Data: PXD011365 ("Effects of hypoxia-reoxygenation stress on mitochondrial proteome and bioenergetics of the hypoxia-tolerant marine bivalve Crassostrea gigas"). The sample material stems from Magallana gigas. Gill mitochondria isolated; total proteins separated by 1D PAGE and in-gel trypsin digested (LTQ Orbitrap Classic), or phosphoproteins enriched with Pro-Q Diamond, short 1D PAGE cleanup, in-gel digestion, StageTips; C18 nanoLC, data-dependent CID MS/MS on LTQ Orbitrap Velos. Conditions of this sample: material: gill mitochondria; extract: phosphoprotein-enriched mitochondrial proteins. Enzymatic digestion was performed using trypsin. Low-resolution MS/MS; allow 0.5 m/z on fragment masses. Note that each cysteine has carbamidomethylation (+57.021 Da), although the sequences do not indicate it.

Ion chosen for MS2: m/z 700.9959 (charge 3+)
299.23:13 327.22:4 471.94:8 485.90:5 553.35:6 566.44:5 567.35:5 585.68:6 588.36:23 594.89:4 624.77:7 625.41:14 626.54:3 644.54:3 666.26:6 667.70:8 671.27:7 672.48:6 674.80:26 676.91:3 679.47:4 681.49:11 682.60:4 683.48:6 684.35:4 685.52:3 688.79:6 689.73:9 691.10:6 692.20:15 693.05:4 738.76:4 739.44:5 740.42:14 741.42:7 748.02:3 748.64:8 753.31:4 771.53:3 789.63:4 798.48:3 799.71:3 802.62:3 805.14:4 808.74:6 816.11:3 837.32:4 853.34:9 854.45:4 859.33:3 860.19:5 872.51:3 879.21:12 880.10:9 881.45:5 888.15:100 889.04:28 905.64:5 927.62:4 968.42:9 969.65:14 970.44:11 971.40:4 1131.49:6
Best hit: YYGSERDVYDLDTLYTK (99%)
Modified residues: none
Chemical formula: C95H137N21O33
Monoisotopic mass: 2099.9688 Da
Error: -1.4 ppm
Matched intensity: 42%
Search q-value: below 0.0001
Explained peaks: 299.23: a2 | 327.22: b2 | 485.90: b8++ | 566.44: y9++ | 624.77: b10++ | 625.41: y5 | 626.54: y5 isotope | 681.49: b11++ | 740.42: y6 | 741.42: y6 isotope | 816.11: y13++ | 853.34: b7-H2O or y7 | 888.15: y15++ | 927.62: b15++ | 968.42: y8 | 969.65: y16++ | 1131.49: y9